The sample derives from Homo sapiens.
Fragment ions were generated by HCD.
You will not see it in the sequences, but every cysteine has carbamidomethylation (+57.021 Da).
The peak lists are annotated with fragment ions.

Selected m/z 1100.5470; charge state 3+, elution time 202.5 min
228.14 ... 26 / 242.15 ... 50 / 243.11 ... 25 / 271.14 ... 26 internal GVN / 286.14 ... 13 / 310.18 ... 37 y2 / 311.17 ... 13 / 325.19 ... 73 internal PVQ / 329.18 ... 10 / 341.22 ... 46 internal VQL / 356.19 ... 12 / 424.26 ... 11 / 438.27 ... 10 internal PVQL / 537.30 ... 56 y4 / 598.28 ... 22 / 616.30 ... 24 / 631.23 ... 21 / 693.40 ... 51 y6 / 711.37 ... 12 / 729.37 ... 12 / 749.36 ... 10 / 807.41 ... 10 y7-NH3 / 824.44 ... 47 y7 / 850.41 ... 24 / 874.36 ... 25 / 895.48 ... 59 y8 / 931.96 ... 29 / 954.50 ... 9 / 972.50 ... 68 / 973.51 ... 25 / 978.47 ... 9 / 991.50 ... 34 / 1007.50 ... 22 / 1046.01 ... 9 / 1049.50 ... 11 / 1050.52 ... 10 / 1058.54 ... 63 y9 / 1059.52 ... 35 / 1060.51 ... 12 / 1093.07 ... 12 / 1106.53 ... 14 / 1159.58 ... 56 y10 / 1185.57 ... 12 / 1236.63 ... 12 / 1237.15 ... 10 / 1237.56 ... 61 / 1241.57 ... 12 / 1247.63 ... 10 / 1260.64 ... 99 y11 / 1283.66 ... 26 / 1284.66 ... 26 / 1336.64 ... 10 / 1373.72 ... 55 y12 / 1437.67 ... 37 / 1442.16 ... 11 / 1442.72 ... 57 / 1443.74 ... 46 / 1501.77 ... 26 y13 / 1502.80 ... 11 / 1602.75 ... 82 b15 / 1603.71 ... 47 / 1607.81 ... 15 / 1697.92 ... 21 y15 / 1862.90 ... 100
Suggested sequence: AVTSEALKDPDVCTDPVQLTTYAMGVNIYK (0.90)
Calculated mass: 3298.6101 Da; Error: +2.7 ppm; Protein: Large ribosomal subunit protein mL54 (MRPL54, Q6P161); Location: 50-79; Protein's organism: Homo sapiens; Order not shown by the fragments: A1-D15, P16-V17, G25-V26, N27-I28, Y29-K30